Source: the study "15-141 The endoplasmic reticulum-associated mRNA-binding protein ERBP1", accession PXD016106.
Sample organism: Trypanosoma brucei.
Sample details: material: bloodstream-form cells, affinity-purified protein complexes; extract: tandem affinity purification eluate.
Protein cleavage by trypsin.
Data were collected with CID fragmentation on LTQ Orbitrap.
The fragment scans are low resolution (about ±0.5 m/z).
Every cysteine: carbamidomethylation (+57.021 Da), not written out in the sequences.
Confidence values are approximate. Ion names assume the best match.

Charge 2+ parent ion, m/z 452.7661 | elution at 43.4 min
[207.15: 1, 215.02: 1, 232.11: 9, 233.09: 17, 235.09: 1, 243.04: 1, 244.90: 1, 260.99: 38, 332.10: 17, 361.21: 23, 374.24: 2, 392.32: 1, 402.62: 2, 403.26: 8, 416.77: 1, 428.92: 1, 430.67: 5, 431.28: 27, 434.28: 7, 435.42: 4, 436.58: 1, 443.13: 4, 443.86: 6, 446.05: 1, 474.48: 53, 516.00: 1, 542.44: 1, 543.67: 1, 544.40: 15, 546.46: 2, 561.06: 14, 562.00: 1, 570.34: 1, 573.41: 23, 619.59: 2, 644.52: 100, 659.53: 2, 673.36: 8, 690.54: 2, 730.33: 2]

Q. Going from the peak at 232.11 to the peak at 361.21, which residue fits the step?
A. With a residue mass of 129.04, glutamate (E) matches the gap of 129.10.

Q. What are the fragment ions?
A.
* 232.11 = y2
* 233.09 = a2
* 260.99 = b2
* 332.10 = b3
* 361.21 = y3
* 403.26 = a4
* 431.28 = b4
* 443.86 = precursor-H2O++
* 474.48 = y4
* 544.40 = b5
* 573.41 = y5
* 644.52 = y6
* 673.36 = b6

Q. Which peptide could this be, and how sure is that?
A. FLAVLEGR, almost certain, 99%

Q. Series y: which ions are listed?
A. y2, y3, y4, y5 and y6.

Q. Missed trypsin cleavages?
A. None were missed.

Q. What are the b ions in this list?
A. b2, b3, b4, b5 and b6.